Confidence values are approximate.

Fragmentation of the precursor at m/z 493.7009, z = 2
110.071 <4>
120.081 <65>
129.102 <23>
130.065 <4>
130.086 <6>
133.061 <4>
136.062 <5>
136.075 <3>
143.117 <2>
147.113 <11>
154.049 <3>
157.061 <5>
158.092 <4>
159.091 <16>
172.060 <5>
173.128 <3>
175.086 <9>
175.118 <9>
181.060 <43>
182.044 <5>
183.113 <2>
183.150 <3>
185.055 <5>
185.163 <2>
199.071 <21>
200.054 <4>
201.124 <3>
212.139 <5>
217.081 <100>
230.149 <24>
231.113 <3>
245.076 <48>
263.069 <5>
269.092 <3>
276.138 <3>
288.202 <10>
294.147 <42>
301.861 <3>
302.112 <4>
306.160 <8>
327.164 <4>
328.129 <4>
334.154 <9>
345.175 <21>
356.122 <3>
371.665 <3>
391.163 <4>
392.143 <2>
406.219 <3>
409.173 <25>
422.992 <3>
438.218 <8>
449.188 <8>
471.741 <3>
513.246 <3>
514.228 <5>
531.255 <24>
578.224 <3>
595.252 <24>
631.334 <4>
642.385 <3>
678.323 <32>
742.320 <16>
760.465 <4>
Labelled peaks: 120.081 [immonium F], 129.102 [y1-H2O+], 130.086 [y1-NH3+], 147.113 [y1+], 159.091 [immonium W], 217.081 [a2+], 230.149 [y2-CH4SO+], 245.076 [b2+], 263.069 [internal DM[Oxidation]], 276.138 [y2-H2O+], 294.147 [y2+], 302.112 [internal WD], 306.160 [internal FW-CO], 334.154 [internal FW], 345.175 [y3-CH4SO+], 371.665 [y5++], 391.163 [y3-H2O+], 392.143 [b3+], 409.173 [y3+], 531.255 [y4-CH4SO+], 578.224 [b4+], 595.252 [y4+], 678.323 [y5-CH4SO+], 742.320 [y5+]
Call: DEFWDM[Oxidation]K - 0.99
Mods: oxidation on M6
Chemical formula: C44H59N9O15S
Theoretical neutral mass: 985.3851 Da
Precursor error: +2.1 ppm
Cleavages seen: 5 of 6
Order not fixed by the main ion series: D1-E2

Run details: The enzyme used for digestion was trypsin. Tandem mass spectra were obtained on Q Exactive by means of HCD fragmentation.